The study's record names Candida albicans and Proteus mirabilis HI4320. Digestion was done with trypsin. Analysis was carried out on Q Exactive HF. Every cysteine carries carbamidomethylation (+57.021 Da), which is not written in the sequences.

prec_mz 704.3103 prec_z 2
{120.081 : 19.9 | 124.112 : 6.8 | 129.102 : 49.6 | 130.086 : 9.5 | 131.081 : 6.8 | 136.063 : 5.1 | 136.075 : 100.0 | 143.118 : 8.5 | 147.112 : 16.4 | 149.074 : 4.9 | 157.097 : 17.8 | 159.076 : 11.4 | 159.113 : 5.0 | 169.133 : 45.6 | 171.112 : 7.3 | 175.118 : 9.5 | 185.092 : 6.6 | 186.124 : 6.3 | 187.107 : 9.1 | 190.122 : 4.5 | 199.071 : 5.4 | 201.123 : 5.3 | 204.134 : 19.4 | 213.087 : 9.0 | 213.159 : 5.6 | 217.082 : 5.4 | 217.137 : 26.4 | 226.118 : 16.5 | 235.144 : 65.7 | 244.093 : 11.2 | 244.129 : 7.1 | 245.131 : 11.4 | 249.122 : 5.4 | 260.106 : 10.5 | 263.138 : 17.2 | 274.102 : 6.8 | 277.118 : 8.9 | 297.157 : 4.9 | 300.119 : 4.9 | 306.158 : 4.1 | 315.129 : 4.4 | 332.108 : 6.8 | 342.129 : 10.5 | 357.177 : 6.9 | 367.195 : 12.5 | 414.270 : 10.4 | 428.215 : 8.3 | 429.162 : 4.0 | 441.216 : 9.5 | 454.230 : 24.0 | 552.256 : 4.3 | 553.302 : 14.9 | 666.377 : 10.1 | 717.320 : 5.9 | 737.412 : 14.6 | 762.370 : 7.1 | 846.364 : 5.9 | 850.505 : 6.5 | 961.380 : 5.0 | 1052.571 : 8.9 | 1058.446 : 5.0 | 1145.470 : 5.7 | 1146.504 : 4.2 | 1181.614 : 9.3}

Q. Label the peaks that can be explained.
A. 147.112 (y1) | 441.216 (y3) | 717.320 (y5) | 846.364 (y6) | 961.380 (y7) | 1058.446 (y8) | 1145.470 (y9) | 263.138 (b2) | 129.102 (y1-H2O) | 130.086 (y1-NH3) | 552.256 (y4-H2O) | 245.131 (b2-H2O) | 235.144 (a2) | 300.119 (int. SPD) | 342.129 (int. PDE) | 429.162 (int. SPDE) | 120.081 (Imm-F) | 136.075 (Imm-Y)

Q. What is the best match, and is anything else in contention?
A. {"YVSPDEFEYMK": "secure, 99%"}
Probable second peptide in the scan: GVSADQLAIVSYGK/2 at m/z 704.38, with 157.097 (b2) | 204.134 (y2) | 244.129 (b3) | 367.195 (y3) | 454.230 (y4) | 666.377 (y6) | 737.412 (y7)